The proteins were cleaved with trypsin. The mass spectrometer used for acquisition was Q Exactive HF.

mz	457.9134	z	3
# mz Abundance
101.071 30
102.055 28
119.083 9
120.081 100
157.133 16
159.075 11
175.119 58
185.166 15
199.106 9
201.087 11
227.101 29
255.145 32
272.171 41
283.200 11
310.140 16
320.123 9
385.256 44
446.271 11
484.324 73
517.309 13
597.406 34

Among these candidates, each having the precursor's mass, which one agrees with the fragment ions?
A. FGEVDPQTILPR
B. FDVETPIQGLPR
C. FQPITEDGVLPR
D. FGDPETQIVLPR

Result: D, FGDPETQIVLPR.

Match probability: 99%
Ions assigned: Imm-F at 120.081, y4 at 484.324, y1 at 175.119, y3 at 385.256, y2 at 272.171, y5 at 597.406, y2-NH3 at 255.145, Imm-Q at 101.071, int. PE at 227.101, Imm-E at 102.055, b3 at 320.123, int. PE-CO at 199.106